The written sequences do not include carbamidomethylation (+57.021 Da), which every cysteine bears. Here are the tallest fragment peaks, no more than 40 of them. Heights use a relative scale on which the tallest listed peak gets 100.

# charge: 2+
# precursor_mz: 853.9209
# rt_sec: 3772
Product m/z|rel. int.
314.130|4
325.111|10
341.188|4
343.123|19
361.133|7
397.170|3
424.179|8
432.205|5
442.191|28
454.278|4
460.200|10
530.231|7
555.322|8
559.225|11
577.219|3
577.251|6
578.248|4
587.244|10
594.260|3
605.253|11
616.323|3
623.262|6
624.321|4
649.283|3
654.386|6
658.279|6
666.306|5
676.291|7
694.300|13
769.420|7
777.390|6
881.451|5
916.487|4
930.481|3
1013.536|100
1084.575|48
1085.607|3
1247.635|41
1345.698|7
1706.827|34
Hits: {"DGSTVYAPFDVTLHGK": "99%"}
Modified residues: none; Calculated mass: 1705.8312 Da; Precursor error: -2.3 ppm; Share of listed intensity explained: 78%; Bond coverage: 10 of 15; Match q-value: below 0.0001; Protein: Leukocyte cell derived chemotaxin 2, tandem duplicate 1 (LOC116059251, A0A8C9XWS8); Location: 239-254
Labelled peaks:
1013.536 y9
1084.575 y10
1247.635 y11
1706.827 precursor
442.191 b5-H2O
343.123 b4-H2O
694.300 b7
605.253 b6-H2O
460.200 b5
555.322 y5
361.133 b4
676.291 b7-H2O
769.420 y7
623.262 b6
654.386 y6
432.205 a5
666.306 a7
341.188 y3
916.487 y8
454.278 y4
624.321 y11++

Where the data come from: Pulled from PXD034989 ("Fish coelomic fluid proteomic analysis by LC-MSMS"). The protease here was trypsin. MS used: timsTOF Pro.